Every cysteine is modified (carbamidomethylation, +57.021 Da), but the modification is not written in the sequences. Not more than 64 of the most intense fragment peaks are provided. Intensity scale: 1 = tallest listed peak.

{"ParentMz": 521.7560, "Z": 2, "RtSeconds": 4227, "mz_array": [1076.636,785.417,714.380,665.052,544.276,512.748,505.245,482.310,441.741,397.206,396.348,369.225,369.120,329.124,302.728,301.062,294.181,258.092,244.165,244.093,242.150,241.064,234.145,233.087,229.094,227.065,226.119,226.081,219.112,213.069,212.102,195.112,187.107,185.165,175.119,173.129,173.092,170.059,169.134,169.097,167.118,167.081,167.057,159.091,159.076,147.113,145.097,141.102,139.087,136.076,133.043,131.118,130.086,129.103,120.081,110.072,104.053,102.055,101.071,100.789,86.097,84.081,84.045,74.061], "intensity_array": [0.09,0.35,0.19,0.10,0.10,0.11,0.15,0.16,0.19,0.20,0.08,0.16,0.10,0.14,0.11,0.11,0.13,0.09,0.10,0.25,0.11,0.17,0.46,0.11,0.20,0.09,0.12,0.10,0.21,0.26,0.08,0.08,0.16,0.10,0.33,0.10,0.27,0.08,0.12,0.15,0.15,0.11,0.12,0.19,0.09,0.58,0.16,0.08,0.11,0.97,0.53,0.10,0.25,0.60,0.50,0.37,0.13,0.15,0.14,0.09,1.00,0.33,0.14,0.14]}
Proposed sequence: CPAGLFYSK
How sure: 99%
Could also be: -
Modifications: only the fixed ones
Share of listed intensity explained: 53%
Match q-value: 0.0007
Source protein: Chitin-binding type-2 domain-containing protein (C39D10.7, Q18529)
Location: 803-811
Organism: Caenorhabditis elegans
Precursor neutral mass: 1041.497 Da
Order not fixed by the main ion series: G4-L5
Matched peaks:
147.113 y1
234.145 y2
397.206 y3
544.276 y4
714.380 y6
785.417 y7
441.741 y8++
258.092 b2
329.124 b3
129.103 y1-H2O
130.086 y1-NH3
133.043 a1
512.748 parent-H2O++
141.102 int PA-CO
169.097 int PA
226.119 int PAG
242.150 int AGL
84.081 imm. K-NH3
86.097 imm. L/I
120.081 imm. F
136.076 imm. Y

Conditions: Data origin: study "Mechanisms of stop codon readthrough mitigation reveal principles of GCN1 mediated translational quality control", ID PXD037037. Species listed for the study: Caenorhabditis elegans and Homo sapiens. The proteins had been digested by trypsin. The mass spectrometer used was Q Exactive HF, with HCD as the fragmentation method.